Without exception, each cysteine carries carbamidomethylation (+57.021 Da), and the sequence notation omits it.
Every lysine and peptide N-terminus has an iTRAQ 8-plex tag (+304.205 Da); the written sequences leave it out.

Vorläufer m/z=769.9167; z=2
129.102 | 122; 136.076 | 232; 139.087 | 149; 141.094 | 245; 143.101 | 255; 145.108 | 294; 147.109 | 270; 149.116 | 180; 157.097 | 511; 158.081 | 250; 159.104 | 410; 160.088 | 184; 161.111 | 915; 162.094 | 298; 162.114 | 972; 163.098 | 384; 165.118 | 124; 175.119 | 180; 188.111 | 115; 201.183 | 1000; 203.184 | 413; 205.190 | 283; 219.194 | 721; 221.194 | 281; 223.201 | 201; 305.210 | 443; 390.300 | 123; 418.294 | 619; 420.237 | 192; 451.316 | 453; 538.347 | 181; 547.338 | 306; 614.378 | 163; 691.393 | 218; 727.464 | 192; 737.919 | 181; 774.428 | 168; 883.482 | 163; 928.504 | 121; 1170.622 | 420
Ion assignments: 136.076 Imm-Y, 305.210 intact tag, 390.300 a1, 418.294 b1, 451.316 y1, 538.347 y2, 547.338 b2, 691.393 b4, 737.919 precursor-CH4SO^2+, 774.428 b5-CH4SO, 928.504 y6-CH4SO
Best match: LESGM(+15.99)YSK
Posterior probability: 0.99
Chemical formula: C53[13C]14H111N15[15N]2O21S; Matched intensity: 24%; Protein: AAA+ ATPase domain-containing protein (PHATRDRAFT_17504, B7FPI1); Species: Phaeodactylum tricornutum

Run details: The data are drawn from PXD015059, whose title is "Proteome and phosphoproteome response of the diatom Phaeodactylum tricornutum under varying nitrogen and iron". The sample was sourced from Phaeodactylum tricornutum. Sample details: material: cells. For digestion, trypsin was used. Instrument for these spectra: LTQ Orbitrap Velos.